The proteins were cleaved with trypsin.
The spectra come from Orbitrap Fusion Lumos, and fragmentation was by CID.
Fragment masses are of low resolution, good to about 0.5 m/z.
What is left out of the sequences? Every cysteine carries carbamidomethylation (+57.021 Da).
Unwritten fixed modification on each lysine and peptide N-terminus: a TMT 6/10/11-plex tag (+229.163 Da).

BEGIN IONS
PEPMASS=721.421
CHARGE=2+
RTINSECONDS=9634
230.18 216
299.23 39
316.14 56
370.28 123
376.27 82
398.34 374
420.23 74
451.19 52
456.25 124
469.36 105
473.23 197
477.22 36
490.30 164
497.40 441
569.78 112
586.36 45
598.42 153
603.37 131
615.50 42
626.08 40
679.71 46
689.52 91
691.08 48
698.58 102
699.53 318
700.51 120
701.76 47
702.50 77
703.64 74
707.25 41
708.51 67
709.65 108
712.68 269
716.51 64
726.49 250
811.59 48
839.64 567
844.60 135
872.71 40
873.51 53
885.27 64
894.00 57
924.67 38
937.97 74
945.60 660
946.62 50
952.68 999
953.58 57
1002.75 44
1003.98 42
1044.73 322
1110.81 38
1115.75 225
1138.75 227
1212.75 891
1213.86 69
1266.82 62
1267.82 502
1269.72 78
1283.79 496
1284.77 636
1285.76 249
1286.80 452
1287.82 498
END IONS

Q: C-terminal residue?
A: R, arginine.

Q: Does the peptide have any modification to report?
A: No reportable modification.

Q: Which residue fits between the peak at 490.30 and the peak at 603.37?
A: Between the peaks lies a gap of 113.07, matching leucine or isoleucine (L/I), for which the residue mass is 113.08.

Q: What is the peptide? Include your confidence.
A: PAVTQLLWER
Confidence: 0.99
Other possibilities: -

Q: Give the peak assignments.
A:
a_1	299.23
a_2	370.28
b_2	398.34
a_3	469.36
y_3-NH3 or y_7(2+)	473.23
y_3	490.30
b_3	497.40
y_4-NH3	586.36
b_4	598.42
y_4	603.37
a_5 or y_5-H2O	698.58
b_5-H2O	708.51
prec-H2O(2+)	712.68
y_5	716.51
b_5	726.49
a_6	811.59
b_6	839.64
y_6	844.60
a_7	924.67
y_7	945.60
y_7 isotope	946.62
b_7	952.68
b_7 isotope	953.58
y_8	1044.73
a_8	1110.81
y_9	1115.75
b_8	1138.75
b_9	1267.82